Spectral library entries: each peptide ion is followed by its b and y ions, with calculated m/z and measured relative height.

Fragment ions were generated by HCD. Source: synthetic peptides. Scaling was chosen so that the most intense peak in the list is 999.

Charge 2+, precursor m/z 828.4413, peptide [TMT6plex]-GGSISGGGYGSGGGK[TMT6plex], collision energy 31
287.192(220) <b1>
344.213(110) <b2>
376.276(230) <y1>
431.245(490) <b3>
433.297(190) <y2>
490.319(280) <y3>
544.329(839) <b4>
547.340(450) <y4>
631.361(569) <b5>
634.372(240) <y5>
688.383(260) <b6>
691.394(829) <y6>
745.404(220) <b7>
802.426(250) <b8>
854.457(200) <y7>
911.478(290) <y8>
965.489(569) <b9>
968.500(430) <y9>
1022.510(200) <b10>
1025.521(609) <y10>
1109.542(280) <b11>
1112.553(999) <y11>
1225.637(330) <y12>
1280.607(80) <b14>
1312.669(110) <y13>

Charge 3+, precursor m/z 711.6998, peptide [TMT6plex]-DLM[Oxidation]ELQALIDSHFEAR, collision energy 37
175.119(110) <y1>
246.156(270) <y2>
330.167(100) <y5^2>
345.197(80) <b1>
373.683(110) <y6^2>
375.199(80) <y3>
431.196(90) <y7^2>
458.281(220) <b2>
487.738(90) <y8^2>
522.267(220) <y4>
544.280(50) <y9^2>
579.799(30) <y10^2>
605.317(270) <b3>
659.326(150) <y5>
734.359(999) <b4>
746.358(539) <y6>
847.443(320) <b5>
861.385(579) <y7>
974.469(480) <y8>
1046.539(170) <b7>
1087.553(230) <y9>
1158.590(230) <y10>
1159.623(180) <b8>
1286.649(70) <y11>

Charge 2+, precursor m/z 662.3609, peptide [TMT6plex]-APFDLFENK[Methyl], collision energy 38
161.128(220) <y1>
275.171(639) <y2>
301.207(589) <b1>
398.260(40) <b2>
404.214(180) <y3>
545.328(60) <b3>
551.282(110) <y4>
660.355(999) <b4>
664.366(270) <y5>
773.440(460) <b5>
779.393(80) <y6>
920.508(220) <b6>
1023.515(320) <y8>
1049.551(190) <b7>
1163.593(40) <b8>

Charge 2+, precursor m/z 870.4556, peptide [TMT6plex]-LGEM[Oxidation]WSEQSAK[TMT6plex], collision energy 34
343.254(869) <b1>
376.276(899) <y1>
400.276(240) <b2>
447.313(440) <y2>
529.318(999) <b3>
534.345(519) <y3>
662.403(519) <y4>
676.354(200) <b4>
791.446(320) <y5>
862.433(210) <b5>
878.478(699) <y6>
949.465(100) <b6>
1064.557(380) <y7>
1078.508(140) <b7>
1206.566(90) <b8>
1211.593(80) <y8>
1293.598(60) <b9>
1364.635(80) <b10>
1397.657(150) <y10>

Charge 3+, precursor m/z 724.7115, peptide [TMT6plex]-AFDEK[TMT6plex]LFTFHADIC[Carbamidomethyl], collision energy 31
179.048(500) <y1>
292.133(222) <y2>
478.197(111) <y4>
525.305(111) <b5^2>
563.303(222) <b3>
581.847(166) <b6^2>
615.255(166) <y5>
655.381(277) <b7^2>
705.905(555) <b8^2>
779.440(999) <b9^2>
805.416(111) <y11^2>
847.969(333) <b10^2>
883.488(111) <b11^2>
941.001(333) <b12^2>

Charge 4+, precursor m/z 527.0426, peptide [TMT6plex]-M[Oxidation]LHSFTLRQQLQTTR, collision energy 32
175.119(120) <y1>
314.178(220) <b3^2>
344.197(20) <y8^3>
357.694(150) <b4^2>
377.214(150) <y3>
411.232(20) <b8^3>
431.228(30) <b5^2>
437.741(10) <y7^2>
453.918(20) <b9^3>
481.752(20) <b6^2>
490.290(210) <b2>
493.607(10) <y12^3>
496.605(40) <b10^3>
505.273(90) <y4>
515.791(70) <y8^2>
534.299(30) <b11^3>
539.294(70) <y13^3>
572.333(130) <y9^2>
576.988(30) <y14^3>
616.345(150) <b8^2>
618.357(80) <y5>
622.857(410) <y10^2>
627.349(70) <b3>
644.351(30) <b14^3>
696.391(549) <y11^2>
739.907(999) <y12^2>
744.403(30) <b10^2>
746.416(30) <y6>
800.945(30) <b11^2>
808.437(40) <y13^2>
874.474(30) <y7>

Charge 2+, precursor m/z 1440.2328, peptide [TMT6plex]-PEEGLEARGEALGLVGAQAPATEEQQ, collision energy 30
275.135(42) <y2>
456.266(125) <b2>
585.308(208) <b3>
755.414(83) <b5>
802.358(999) <y7>
873.395(250) <y8>
884.456(291) <b6>
955.493(42) <b7>
1001.453(83) <y9>
1004.039(208) <b18^2>
1039.558(458) <b19^2>
1111.594(125) <b8>
1123.603(250) <b21^2>
1129.512(125) <y11>
1174.126(166) <b22^2>
1238.648(375) <b23^2>
1297.659(166) <b10>
1303.169(458) <b24^2>
1367.198(749) <b25^2>
1368.696(125) <b11>
1481.780(166) <b12>
1651.885(83) <b14>
1750.954(166) <b15>

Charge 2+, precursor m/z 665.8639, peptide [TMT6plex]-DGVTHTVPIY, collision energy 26
182.081(20) <y1>
295.165(50) <y2>
345.197(90) <b1>
370.200(70) <b5^2>
392.218(999) <y3>
420.724(310) <b6^2>
470.258(320) <b7^2>
491.286(50) <y4>
501.287(20) <b3>
518.785(100) <b8^2>
575.327(230) <b9^2>
602.335(40) <b4>
739.394(60) <b5>
840.441(150) <b6>
939.510(619) <b7>
986.531(20) <y9>

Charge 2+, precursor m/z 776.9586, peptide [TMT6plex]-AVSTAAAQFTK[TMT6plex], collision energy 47
301.207(999) <b1>
376.276(240) <y1>
400.276(390) <b2>
477.323(140) <y2>
487.308(270) <b3>
588.355(240) <b4>
624.392(70) <y3>
659.393(240) <b5>
730.430(190) <b6>
752.450(30) <y4>
801.467(70) <b7>
823.488(20) <y5>
894.525(20) <y6>
929.525(20) <b8>

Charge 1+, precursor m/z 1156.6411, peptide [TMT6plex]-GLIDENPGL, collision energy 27
286.176(40) <y3>
287.192(20) <b1>
400.219(10) <y4>
400.276(100) <b2>
513.360(190) <b3>
628.387(480) <b4>
757.429(350) <b5>
870.457(10) <y8>
871.472(999) <b6>
968.525(60) <b7>
1025.547(80) <b8>